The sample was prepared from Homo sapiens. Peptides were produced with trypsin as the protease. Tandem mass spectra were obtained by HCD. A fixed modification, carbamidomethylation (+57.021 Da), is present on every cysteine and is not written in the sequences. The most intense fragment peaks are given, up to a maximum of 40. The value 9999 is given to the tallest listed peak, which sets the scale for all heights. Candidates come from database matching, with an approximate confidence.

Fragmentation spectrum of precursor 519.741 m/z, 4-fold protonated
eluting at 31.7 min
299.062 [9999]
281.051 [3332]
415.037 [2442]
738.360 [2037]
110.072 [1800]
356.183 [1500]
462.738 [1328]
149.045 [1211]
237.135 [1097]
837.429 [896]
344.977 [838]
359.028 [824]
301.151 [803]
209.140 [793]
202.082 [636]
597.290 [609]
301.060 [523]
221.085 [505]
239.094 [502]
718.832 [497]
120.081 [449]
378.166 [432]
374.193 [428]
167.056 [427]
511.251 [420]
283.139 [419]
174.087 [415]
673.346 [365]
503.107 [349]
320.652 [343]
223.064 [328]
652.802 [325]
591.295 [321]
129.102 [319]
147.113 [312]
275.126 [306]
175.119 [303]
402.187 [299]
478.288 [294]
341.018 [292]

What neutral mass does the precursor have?
By the relation M = (m/z − 1.00728) × 4, M is 2074.935 Da.

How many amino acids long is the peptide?
17 residues long.

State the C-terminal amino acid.
Arginine, symbol R.

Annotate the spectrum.
ion	m/z
y1	175.119
y3	478.288
y6	837.429
y7++	462.738
y10++	597.290
y12++	718.832
b2	237.135
b3	374.193
b4	511.251
b5++	320.652
b6++	378.166
y5-NH3	673.346
y11-NH3++	652.802
b3-H2O	356.183
a2	209.140
int(QGP)	283.139
immonium H	110.072
immonium F	120.081

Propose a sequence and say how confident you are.
HVHHQ[Deamidated]DQGPDSFPDRFR
Estimated confidence: confident

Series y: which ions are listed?
y1, y3, y6, y7, y10 and y12.

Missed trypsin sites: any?
1 found, after R15.

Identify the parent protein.
Cyclic nucleotide-gated channel alpha-3 (CNGA3, Q16281), residues 87 to 103.